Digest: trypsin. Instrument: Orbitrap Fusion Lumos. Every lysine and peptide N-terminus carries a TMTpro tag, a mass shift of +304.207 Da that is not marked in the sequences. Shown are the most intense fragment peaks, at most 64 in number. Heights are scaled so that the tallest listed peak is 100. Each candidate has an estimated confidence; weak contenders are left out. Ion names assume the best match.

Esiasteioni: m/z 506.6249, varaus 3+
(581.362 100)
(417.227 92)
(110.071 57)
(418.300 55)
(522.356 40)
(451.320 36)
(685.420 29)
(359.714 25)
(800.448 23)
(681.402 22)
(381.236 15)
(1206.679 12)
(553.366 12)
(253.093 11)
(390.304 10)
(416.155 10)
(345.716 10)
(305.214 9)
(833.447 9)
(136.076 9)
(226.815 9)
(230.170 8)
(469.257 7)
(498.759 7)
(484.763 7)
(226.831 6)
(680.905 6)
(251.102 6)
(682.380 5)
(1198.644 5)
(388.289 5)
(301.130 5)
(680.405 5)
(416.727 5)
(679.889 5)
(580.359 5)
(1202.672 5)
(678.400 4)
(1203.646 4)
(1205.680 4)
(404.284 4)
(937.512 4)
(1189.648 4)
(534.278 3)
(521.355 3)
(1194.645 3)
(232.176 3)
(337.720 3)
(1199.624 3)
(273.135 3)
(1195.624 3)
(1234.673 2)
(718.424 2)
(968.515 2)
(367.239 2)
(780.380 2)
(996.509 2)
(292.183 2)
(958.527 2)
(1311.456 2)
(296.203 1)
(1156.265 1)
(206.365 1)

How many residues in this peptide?
Residue count: 7.

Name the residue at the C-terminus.
It is lysine (K).

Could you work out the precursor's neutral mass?
Neutral mass: 1516.853 Da; formula: (m/z − 1.00728) × 3.

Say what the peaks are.
110.071,imm. H
136.076,imm. Y
253.093,HD internal
273.135,YH-CO internal
301.130,YH internal
305.214,tag ion
359.714,b3++
390.304,a1
416.155,YHD internal
417.227,b4++
418.300,b1
451.320,y1
469.257,y5++
498.759,b5++
522.356,y2
534.278,b6++
553.366,a2
581.362,b2
685.420,y3
718.424,b3
800.448,y4
833.447,b4
937.512,y5
968.515,a5
996.509,b5

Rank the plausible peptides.
#1 LYHDYAK	99%